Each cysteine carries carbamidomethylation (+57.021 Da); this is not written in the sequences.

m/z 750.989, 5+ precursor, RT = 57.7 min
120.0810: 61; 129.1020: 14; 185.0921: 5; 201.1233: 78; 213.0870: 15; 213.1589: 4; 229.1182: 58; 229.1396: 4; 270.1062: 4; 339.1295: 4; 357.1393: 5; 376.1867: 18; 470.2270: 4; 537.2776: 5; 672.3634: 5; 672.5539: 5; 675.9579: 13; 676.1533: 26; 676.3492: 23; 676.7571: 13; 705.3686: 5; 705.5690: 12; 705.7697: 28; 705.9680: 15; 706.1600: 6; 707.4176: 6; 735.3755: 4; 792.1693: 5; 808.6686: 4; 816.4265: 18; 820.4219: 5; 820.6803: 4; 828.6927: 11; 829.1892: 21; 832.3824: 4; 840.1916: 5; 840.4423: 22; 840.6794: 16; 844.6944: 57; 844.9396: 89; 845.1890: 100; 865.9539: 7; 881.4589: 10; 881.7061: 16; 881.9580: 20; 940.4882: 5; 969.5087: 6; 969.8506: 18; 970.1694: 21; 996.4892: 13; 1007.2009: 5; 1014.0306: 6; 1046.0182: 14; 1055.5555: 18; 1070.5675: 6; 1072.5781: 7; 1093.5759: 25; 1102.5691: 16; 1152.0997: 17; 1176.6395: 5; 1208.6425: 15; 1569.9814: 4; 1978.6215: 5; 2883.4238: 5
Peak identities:
120.0810: F immonium
129.1020: y1-H2O
201.1233: a2
229.1182: b2
270.1062: int. PDG
357.1393: int. PDGS
376.1867: b3
705.3686: y30(5+)
705.5690: y30(5+) iso1
705.7697: y30(5+) iso2
705.9680: y30(5+) iso3
707.4176: y5
735.3755: y17(3+)
816.4265: y12(2+)
865.9539: y13(2+)
940.4882: y23(3+)
969.5087: y24(3+)
969.8506: y24(3+) iso1
996.4892: y15(2+)
1007.2009: y25(3+)
1014.0306: y16-CH4SO(2+)
1046.0182: y16(2+)
1070.5675: y17-CH4SO(2+)
1093.5759: y28(3+)
1102.5691: y17(2+)
1152.0997: y18(2+)
1176.6395: y19-CH4SO(2+)
1208.6425: y19(2+)
Potential peptides: {"DLFPDGSISSSTKLVLVNM(ox)VYFKGQWDREFKK": "90%"}
Modifications: oxidation on M19
Chemical formula: C172H264N42O50S
From protein: Serpin B13 (SERPINB13, Q9UIV8)
Position in protein: 162-193
Order not fixed by the main ion series: D1-L2, D5-S7, S10-K13, N18-M19, Y21-D27, R28-K32

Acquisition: Sample species: Homo sapiens. Digestion of the proteins employed trypsin. Fragment ions were generated by HCD.